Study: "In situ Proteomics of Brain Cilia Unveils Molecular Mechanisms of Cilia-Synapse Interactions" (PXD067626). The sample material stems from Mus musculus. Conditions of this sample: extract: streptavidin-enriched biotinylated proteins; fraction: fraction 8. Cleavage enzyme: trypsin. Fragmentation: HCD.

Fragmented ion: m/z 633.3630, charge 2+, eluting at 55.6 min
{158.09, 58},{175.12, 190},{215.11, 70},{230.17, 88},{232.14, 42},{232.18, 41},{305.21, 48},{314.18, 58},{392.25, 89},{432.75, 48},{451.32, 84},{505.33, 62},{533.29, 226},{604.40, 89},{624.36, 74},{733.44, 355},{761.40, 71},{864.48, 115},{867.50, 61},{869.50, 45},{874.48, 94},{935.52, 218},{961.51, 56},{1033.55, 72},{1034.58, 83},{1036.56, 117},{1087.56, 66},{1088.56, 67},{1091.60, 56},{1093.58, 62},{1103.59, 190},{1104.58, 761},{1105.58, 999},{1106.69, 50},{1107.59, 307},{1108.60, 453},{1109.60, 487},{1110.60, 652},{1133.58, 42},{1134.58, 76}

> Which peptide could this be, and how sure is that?
(+304.21)-SLVEMAVGR 0.99

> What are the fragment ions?
y1 (175.12); y2 (232.14); y5 (533.29); y7 (761.40); y8 (874.48); b1 (392.25); b2 (505.33); b3 (604.40); b4 (733.44); b5 (864.48); b6 (935.52); b7 (1034.58); b8 (1091.60); y1-NH3 (158.09); y2-NH3 (215.11); y3-NH3 (314.18); p-H2O++ (624.36); cleaved tag (305.21)

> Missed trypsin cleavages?
No site was missed.

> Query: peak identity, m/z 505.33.
m/z 505.33, ion b2, the first 2 residues (SL), charge 1+.

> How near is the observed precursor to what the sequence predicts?
The theoretical m/z is 633.3640, which gives an error of -1.5 ppm.

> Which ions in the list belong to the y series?
y1, y2, y5, y7 and y8.